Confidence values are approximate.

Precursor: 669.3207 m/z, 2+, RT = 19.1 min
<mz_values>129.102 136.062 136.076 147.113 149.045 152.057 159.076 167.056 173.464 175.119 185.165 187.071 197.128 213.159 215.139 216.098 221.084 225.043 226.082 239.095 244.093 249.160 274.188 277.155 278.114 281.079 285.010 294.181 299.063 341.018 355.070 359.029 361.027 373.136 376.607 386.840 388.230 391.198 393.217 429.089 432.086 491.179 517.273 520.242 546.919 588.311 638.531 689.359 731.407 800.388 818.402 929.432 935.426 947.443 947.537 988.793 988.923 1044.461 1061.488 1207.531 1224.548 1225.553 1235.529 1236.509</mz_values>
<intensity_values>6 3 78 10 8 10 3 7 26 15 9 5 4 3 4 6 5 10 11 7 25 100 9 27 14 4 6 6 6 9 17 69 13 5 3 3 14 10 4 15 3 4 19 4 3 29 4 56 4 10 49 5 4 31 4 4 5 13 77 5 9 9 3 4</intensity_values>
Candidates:
- LYNEETAENVR - 0.99
Modified residues: none | Monoisotopic mass: 1336.6259 Da | Mass error: +0.7 ppm | Intensity explained: 66% | Backbone bonds with an ion: 10 of 10 | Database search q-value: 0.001 | Observed mass: 1336.627 Da | Stretches of unproven order: none
What each peak is: immonium Y 136.08 | y1 175.12 | int. NE-CO 216.10 | int. NE-H2O 226.08 | int. NE 244.09 | a2 249.16 | y2 274.19 | b2 277.16 | int. YN 278.11 | int. NEE 373.14 | y3 388.23 | b3 391.20 | y4 517.27 | b4 520.24 | y5 588.31 | y6 689.36 | y7-H2O 800.39 | y7 818.40 | y8-H2O 929.43 | y8 947.44 | y9-NH3 1044.46 | y9 1061.49 | y10-NH3 1207.53 | y10 1224.55 | y10 M+1 1225.55

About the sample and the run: Enzymatic digestion was performed using trypsin. The instrument in this experiment was Orbitrap Fusion; ions were fragmented by HCD.